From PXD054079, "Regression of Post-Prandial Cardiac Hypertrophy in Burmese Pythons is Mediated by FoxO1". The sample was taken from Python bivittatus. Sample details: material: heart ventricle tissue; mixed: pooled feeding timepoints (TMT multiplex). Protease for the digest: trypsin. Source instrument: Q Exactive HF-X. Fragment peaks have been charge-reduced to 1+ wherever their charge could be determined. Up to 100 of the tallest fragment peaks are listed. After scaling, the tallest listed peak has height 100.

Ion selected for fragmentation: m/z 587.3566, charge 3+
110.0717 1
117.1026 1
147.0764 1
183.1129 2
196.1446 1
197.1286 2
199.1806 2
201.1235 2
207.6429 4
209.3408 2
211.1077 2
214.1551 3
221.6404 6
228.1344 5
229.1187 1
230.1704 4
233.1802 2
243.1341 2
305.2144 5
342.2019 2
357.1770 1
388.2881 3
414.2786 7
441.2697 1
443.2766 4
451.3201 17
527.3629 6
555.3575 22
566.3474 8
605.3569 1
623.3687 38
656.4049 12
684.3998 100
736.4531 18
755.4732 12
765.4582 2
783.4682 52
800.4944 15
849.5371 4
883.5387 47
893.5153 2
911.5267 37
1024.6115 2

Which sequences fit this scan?
(tmtpro)-HIEVQILGDK(tmtpro)
Posterior probability: 99%
Other contenders: none found

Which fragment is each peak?
110.0717,immonium H
201.1235,int EV-28
211.1077,int EV-18
221.6404,b1(2+)
228.1344,int VQ
229.1187,int EV
243.1341,int IE
305.2144,tag ion
342.2019,int IEV
357.1770,int EVQ
414.2786,a1
451.3201,y1
527.3629,a2
555.3575,b2
566.3474,y2
605.3569,y3-18
623.3687,y3
656.4049,a3
684.3998,b3
736.4531,y4
755.4732,a4
765.4582,b4-18
783.4682,b4
849.5371,y5
893.5153,b5-18
911.5267,b5
1024.6115,b6

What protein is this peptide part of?
Pyruvate carboxylase (PC, A0A9F5MVU1), residues 244 to 253.

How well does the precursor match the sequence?
Compared with the calculated m/z (587.3569), the error amounts to -0.5 ppm.